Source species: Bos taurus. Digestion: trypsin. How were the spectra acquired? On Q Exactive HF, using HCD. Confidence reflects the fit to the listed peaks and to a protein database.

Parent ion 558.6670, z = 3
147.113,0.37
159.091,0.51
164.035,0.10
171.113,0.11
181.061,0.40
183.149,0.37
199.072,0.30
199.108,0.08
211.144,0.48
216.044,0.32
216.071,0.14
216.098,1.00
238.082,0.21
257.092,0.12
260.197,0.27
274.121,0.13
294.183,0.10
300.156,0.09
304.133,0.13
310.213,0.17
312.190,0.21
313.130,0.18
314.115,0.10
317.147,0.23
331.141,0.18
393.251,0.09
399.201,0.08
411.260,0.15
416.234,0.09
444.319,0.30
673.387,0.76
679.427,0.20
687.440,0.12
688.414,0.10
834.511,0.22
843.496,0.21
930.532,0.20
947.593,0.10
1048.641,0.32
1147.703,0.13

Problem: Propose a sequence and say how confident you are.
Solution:
- SQTPLVTLFKN[+0.9840]AIIK (prob. 98%)

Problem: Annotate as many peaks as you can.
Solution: [(147.113, "y1"), (199.072, "b2-NH3"), (216.098, "b2"), (260.197, "y2"), (294.183, "internal-TPL-H2O"), (300.156, "internal-N[+0.9840]AI"), (310.213, "internal-PLV"), (312.190, "internal-TPL"), (317.147, "b3"), (411.260, "internal-TPLV"), (444.319, "y4"), (679.427, "y12 2+"), (687.440, "y6"), (834.511, "y7"), (947.593, "y8"), (1048.641, "y9"), (1147.703, "y10")]

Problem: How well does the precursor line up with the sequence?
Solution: Theory gives m/z 558.6661; the error is then +1.7 ppm.

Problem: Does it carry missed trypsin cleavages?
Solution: Missed cleavages: 1; C-terminal to K10.

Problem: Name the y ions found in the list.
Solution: y1, y2, y4, y6, y7, y8, y9, y10 and y12.

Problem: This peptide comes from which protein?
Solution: Pro-opiomelanocortin (POMC, P01190), residues 244 to 258.